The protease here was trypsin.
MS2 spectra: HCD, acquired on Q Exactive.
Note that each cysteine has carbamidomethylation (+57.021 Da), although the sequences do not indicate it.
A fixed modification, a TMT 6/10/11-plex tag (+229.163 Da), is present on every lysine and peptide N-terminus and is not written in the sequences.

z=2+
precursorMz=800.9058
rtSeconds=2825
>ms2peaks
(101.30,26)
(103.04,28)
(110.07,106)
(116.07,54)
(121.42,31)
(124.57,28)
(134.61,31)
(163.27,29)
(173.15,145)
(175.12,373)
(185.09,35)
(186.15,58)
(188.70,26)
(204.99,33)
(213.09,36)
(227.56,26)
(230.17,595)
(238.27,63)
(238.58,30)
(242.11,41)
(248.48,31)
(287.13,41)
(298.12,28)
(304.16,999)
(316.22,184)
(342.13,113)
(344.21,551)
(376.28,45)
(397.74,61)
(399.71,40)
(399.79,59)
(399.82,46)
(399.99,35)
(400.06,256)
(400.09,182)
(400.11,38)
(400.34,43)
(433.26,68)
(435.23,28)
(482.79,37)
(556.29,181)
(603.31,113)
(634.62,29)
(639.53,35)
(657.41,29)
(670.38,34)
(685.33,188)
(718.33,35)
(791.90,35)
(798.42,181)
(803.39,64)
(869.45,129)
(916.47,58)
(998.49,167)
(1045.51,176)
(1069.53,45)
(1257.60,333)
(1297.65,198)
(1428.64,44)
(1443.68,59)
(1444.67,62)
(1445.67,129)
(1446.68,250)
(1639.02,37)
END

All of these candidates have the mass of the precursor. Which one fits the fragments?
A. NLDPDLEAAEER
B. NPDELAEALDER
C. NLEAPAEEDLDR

NPDELAEALDER, listed as B. Matches among the b and y ions: 5 for A, 15 for B and 3 for C.

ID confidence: confident
Labelled peaks: y1+ = 175.12, internal PD-CO = 185.09, internal PD = 213.09, tag ion = 230.17, y2-NH3+ = 287.13, y2+ = 304.16, a1+ = 316.22, internal PDE = 342.13, b1+ = 344.21, b3+ = 556.29, y5+ = 603.31, b4+ = 685.33, precursor-H2O++ = 791.90, b5+ = 798.42, y7+ = 803.39, b6+ = 869.45, y8+ = 916.47, b7+ = 998.49, y9+ = 1045.51, b8+ = 1069.53, y11+ = 1257.60, b10+ = 1297.65